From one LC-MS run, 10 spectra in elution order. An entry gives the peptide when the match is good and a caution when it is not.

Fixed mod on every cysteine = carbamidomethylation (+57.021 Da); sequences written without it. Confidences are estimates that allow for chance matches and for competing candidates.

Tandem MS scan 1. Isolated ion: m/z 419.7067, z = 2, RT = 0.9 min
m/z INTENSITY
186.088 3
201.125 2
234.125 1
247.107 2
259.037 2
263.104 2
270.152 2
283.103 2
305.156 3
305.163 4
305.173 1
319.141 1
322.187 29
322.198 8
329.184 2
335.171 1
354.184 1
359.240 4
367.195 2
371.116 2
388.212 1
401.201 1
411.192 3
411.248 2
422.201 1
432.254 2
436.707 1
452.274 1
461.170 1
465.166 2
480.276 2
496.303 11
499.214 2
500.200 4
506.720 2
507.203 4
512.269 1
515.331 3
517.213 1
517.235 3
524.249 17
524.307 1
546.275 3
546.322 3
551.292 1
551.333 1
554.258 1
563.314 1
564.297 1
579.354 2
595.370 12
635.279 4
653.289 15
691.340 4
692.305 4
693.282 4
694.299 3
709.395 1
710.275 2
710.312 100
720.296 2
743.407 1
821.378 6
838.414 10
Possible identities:
* KGESDFR	probable, 85%
* something else	outside chance, 15%
Formula: C35H55N11O13
Fragment assignments:
322.187	y2
524.249	y4
653.289	y5
710.312	y6
305.163	y2-NH3
635.279	y5-H2O
692.305	y6-H2O
693.282	y6-NH3
499.214	b5-H2O
500.200	b5-NH3
411.192	precursor-NH3++
263.104	int(DF)

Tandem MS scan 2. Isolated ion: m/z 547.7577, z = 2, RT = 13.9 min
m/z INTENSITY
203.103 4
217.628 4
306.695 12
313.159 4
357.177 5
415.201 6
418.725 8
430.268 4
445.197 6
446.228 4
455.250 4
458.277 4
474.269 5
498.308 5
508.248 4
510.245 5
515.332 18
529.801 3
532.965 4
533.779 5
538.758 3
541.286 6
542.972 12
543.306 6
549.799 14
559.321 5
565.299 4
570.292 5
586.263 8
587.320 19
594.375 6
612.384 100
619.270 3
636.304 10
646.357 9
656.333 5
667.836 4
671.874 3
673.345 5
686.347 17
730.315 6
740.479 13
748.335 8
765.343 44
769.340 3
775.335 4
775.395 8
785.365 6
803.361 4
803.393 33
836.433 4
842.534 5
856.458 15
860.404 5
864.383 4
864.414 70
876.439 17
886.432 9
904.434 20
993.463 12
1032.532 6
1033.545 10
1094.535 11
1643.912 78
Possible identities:
* TEVEQMTEK	probable, 90%
Formula: C44H75N11O19S
Fragment assignments:
508.248	y4
636.304	y5
765.343	y6
864.414	y7
993.463	y8
619.270	y5-NH3
203.103	a2
538.758	precursor-H2O++
357.177	int(VEQ)

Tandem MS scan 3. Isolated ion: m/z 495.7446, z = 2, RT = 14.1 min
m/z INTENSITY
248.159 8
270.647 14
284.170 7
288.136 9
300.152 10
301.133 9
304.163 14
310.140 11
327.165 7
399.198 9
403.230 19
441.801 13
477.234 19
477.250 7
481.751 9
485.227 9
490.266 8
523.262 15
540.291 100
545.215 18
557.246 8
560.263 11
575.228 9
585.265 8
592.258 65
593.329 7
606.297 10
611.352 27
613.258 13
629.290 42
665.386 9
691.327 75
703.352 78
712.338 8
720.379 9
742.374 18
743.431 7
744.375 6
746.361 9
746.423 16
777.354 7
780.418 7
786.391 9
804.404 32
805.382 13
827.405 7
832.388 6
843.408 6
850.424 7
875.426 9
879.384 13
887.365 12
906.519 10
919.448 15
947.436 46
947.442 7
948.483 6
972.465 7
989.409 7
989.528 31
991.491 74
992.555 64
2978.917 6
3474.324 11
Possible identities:
* ADLVDDNTK	secure, 99%
Formula: C40H67N11O18
Fragment assignments:
248.159	y2
477.234	y4
592.258	y5
691.327	y6
804.404	y7
919.448	y8
300.152	b3
629.290	b6
575.228	y5-NH3
786.391	y7-H2O

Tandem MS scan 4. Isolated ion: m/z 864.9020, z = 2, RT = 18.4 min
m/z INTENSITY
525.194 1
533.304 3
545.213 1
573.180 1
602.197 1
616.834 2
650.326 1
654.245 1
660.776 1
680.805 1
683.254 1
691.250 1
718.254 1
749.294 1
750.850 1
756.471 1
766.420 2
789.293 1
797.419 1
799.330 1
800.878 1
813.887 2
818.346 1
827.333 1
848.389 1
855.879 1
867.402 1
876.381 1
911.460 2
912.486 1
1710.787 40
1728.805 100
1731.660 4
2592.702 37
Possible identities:
* QTTDDEKYQSLSSAR	uncertain, 60%
* something else	uncertain, 40%
Fragment assignments:
533.304	y5
911.460	y8
800.878	y14++
818.346	b7
1728.805	precursor

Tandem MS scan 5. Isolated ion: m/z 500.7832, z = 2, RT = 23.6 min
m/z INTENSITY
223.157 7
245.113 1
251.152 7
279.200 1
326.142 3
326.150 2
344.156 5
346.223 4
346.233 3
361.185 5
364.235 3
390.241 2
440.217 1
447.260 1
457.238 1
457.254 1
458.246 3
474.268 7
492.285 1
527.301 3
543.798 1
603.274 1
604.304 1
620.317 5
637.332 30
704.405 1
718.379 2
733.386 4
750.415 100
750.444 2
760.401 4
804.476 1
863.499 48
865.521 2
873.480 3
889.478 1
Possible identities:
* HIIYIGER	probable, 95%
Formula: C46H73N13O12
Fragment assignments:
361.185	y3
474.268	y4
637.332	y5
750.415	y6
863.499	y7
251.152	b2
364.235	b3
527.301	b4
344.156	y3-NH3
457.238	y4-NH3
733.386	y6-NH3
346.223	b3-H2O
223.157	a2
390.241	int(IIY)
447.260	int(IYIG)

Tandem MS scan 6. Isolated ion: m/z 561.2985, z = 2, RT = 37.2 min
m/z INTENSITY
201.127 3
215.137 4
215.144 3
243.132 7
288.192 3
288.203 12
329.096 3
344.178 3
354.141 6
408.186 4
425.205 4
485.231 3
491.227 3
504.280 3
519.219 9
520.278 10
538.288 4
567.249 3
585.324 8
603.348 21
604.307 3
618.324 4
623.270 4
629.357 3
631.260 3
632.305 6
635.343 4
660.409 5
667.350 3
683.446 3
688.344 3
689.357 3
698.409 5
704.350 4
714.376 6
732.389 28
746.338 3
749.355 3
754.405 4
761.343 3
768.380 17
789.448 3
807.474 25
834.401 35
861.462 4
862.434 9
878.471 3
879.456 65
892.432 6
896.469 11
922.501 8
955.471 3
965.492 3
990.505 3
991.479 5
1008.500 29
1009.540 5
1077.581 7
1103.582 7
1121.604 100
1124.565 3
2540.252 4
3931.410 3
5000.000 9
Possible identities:
* LEFENQITK	probable, 95%
Formula: C50H80N12O17
Fragment assignments:
603.348	y5
732.389	y6
879.456	y7
1008.500	y8
243.132	b2
761.343	b6
714.376	y6-H2O
862.434	y7-NH3
991.479	y8-NH3
215.137	a2
519.219	int(FENQ)

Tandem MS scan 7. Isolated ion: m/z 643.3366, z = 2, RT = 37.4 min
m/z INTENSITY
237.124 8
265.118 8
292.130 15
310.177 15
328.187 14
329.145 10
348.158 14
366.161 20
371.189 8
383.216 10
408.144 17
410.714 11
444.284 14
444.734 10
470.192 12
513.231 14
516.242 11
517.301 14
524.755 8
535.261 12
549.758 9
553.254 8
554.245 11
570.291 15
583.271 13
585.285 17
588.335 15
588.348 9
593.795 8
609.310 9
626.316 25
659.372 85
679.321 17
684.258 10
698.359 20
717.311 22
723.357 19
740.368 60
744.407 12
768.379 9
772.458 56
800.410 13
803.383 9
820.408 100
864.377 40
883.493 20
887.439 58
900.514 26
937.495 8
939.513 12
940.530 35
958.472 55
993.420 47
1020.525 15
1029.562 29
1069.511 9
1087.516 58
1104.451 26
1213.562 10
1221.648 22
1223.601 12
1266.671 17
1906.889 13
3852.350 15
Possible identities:
* VVEAFELDAHR	probable, 95%
Formula: C57H88N16O18
Fragment assignments:
383.216	y3
740.368	y6
887.439	y7
958.472	y8
1087.516	y9
593.795	y10++
328.187	b3
1069.511	y9-H2O
535.261	y9-H2O++
585.285	y10-NH3++
310.177	b3-H2O
348.158	int(EAF)
Probably mixed in: YQEFYEDYK, 2+, precursor 642.78. Ions: b2 292.130, y4 554.245, y5 717.311, y6 864.377, y7 993.420

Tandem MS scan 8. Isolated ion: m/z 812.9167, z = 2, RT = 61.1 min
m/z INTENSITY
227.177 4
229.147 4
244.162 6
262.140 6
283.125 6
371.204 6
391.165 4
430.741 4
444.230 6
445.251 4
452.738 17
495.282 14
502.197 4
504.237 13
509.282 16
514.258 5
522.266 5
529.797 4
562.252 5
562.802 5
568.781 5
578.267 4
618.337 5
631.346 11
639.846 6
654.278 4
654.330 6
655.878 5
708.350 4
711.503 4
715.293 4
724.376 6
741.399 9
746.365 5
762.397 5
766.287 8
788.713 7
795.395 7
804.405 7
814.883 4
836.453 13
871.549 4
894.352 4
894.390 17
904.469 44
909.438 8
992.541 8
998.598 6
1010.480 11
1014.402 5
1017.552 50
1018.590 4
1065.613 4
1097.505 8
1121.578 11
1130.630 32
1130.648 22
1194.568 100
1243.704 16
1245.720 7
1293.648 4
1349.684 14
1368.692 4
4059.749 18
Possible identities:
* FQDLEGVKIDFADK	probable, 90%
Formula: C74H113N17O24
Fragment assignments:
262.140	y2
708.350	y6
836.453	y7
992.541	y9
1121.578	y10
1349.684	y12
391.165	b3
504.237	b4
804.405	precursor-NH3++
Probably mixed in: FRVPPGSYIIIPSTYDSDKPGK, 3+, precursor 813.10. Ions: b7 741.399, y7 746.365, b8 904.469, y9 1010.480, b9 1017.552, y10 1097.505, b10 1130.630, y11 1194.568

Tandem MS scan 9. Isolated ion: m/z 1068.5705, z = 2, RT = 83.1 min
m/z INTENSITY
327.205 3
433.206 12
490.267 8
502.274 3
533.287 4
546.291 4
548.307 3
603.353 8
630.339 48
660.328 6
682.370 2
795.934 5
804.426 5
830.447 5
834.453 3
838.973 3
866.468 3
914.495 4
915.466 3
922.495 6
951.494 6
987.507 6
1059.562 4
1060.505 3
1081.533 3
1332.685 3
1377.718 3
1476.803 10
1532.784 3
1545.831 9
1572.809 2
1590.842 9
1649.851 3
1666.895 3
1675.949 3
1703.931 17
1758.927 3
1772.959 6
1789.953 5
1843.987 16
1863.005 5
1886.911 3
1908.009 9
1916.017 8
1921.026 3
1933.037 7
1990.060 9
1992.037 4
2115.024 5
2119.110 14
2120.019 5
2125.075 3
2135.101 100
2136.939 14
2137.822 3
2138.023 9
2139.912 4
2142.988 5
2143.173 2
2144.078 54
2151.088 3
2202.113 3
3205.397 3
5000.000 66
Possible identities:
* NIVYLPHGPQMLLNISAAGQ	probable, 90%
Formula: C96H154N26O27S
Fragment assignments:
433.206	y5
546.291	y6
660.328	y7
327.205	b3
490.267	b4
603.353	b5
682.370	b12++
1476.803	b13
1590.842	b14
795.934	b14++
1703.931	b15
1933.037	b18
1990.060	b19
1572.809	b14-H2O
1772.959	b16-H2O
1843.987	b17-H2O
922.495	b17-H2O++
1916.017	b18-NH3
1059.562	precursor-H2O++

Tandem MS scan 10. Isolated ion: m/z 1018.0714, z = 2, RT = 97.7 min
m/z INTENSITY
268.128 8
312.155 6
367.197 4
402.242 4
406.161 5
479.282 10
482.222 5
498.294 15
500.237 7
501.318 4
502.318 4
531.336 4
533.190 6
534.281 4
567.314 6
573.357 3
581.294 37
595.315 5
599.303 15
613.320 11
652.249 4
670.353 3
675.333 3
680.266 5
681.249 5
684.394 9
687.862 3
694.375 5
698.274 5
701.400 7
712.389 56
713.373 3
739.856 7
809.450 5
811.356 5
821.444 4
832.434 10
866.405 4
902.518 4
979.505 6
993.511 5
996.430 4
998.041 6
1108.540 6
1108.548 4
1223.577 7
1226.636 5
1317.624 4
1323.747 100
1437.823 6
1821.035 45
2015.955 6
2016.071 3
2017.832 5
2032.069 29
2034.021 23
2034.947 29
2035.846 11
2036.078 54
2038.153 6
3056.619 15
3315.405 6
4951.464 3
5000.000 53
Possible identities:
* DVPSTVLPPNMIIGAILER	favoured, 75%
* something else	outside chance, 25%
Fragment assignments:
1323.747	y12
1821.035	y17
312.155	b3
500.237	b5
599.303	b6
712.389	b7
809.450	b8
482.222	b5-H2O
581.294	b6-H2O
694.375	b7-H2O
684.394	a7
498.294	int(PSTVL)
Probably mixed in: EYEEFLDEFMEAVVQR, 2+, precursor 1017.46. Ions: y4 501.318, y6 701.400, b6 811.356, y7 832.434, y8 979.505, y9 1108.548, y10 1223.577

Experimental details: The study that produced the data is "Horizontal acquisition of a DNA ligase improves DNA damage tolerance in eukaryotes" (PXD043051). Sample organism: Adineta vaga. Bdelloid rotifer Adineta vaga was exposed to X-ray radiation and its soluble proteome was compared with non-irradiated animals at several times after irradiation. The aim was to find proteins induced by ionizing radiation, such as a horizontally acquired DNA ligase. Conditions of this sample: material: whole animal soluble protein extract. Protease: trypsin. Tandem mass spectra were obtained on timsTOF Pro.